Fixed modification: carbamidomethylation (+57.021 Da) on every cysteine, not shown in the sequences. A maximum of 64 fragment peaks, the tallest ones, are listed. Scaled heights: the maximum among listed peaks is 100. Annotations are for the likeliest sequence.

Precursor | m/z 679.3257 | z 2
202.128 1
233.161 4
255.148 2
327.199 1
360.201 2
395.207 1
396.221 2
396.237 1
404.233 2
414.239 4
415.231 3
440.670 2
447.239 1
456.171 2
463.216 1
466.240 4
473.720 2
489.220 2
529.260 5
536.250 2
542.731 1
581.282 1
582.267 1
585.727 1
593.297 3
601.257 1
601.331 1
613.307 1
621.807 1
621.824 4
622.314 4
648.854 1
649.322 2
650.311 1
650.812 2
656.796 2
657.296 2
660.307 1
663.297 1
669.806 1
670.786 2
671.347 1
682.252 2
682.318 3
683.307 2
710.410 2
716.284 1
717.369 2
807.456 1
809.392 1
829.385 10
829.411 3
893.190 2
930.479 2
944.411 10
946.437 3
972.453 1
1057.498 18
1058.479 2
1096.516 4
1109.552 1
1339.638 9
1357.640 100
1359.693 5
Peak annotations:
395.207 → y3 +YGR
466.240 → y4 +A
682.318 → y6 +TD
829.385 → y7 +F
944.411 → y8 +D
1057.498 → y9 +L
593.297 → y10++ +K
621.807 → y11++ +G
414.239 → b4
529.260 → b5 +D
613.307 → y11-NH3++
396.221 → b4-H2O
473.720 → b9-NH3++
1357.640 → p
Putative IDs:
- DGKLDFTDAYGR: confident, 99%
Molecular formula: C59H88N16O21
Precursor error: +4.3 ppm
Cleavages seen: 8 of 11
From protein: Zinc-dependent metalloprotease, MMP subfamily 2 (CCNA_03467, A0A0H3CF07)
Species: Caulobacter vibrioides
Residues the ladder does not order: T7-D8, Y10-R12

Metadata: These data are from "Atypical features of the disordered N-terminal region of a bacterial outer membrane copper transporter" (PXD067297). Sample organism: Caulobacter vibrioides NA1000. Experimental condition: strain: NA1000; medium: PYE. Protease: trypsin. Mass spectrometer used: timsTOF Pro.